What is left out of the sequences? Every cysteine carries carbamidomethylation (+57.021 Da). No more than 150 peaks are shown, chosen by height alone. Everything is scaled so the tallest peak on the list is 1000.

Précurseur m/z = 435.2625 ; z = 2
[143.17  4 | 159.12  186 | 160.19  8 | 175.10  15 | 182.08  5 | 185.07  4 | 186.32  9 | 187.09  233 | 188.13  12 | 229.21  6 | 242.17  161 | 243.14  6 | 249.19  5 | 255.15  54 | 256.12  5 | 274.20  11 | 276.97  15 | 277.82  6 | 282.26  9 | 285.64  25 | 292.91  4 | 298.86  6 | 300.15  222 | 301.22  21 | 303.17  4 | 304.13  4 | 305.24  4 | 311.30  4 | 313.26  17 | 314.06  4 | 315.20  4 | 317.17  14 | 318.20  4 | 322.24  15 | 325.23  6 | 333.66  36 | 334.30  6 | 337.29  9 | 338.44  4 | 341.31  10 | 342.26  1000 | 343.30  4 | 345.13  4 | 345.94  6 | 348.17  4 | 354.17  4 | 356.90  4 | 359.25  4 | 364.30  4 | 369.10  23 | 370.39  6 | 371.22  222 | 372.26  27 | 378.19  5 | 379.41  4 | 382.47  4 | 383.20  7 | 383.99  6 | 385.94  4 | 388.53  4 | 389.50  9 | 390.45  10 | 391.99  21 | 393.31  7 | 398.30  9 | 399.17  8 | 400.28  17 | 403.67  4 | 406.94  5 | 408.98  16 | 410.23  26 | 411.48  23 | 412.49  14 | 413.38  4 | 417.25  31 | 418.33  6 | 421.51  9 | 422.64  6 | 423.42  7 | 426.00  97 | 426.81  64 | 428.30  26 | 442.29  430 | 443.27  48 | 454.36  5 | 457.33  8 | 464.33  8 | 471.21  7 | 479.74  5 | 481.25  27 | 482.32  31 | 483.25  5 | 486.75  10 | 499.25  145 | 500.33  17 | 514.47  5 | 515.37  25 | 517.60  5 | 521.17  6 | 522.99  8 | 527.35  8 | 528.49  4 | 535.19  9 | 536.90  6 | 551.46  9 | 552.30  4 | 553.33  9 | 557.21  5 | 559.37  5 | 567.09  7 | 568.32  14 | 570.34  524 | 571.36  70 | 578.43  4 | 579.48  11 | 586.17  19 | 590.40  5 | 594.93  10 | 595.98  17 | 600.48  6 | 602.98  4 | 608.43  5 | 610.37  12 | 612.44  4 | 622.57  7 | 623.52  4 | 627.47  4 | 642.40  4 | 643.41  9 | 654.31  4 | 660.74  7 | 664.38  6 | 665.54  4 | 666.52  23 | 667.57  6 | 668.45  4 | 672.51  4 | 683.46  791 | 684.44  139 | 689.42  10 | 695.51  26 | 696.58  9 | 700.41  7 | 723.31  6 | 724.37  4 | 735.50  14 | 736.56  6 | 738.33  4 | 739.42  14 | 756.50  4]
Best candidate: SVLQAPVR, probability 0.99
PTMs: none; Molecular formula: C38H68N12O11; Error: -3.0 ppm; Bonds covered: 6 of 7; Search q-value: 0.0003; Protein: Large ribosomal subunit protein uL10 (rplJ, P42923); Residues: 141-148; Observed mass: 868.510 Da; Order taken from the database: P6-V7
Fragment assignments: 159.12 -> a2 | 187.09 -> b2 | 285.64 -> y5^2+ | 300.15 -> b3 | 342.26 -> y6^2+ | 371.22 -> y3 | 372.26 -> y3 13C | 391.99 -> y7^2+ | 410.23 -> b4-18 | 426.00 -> prec-18^2+ | 428.30 -> b4 | 442.29 -> y4 | 443.27 -> y4 13C | 481.25 -> b5-18 | 482.32 -> b5-17 | 483.25 -> b5-17 13C | 499.25 -> b5 | 500.33 -> b5 13C | 570.34 -> y5 | 571.36 -> y5 13C | 683.46 -> y6 | 684.44 -> y6 13C | 695.51 -> b7 | 696.58 -> b7 13C

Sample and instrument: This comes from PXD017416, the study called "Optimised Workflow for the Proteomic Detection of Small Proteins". The specimen is from Bacillus subtilis subsp. subtilis str. 168. The sample: strain: 168 trp+; material: cells (intracellular proteins); extract: Arg-C digest; method: LTQ Orbitrap Elite, CID. Precursor fragmentation: CID. Fragment tolerance: 0.5 m/z.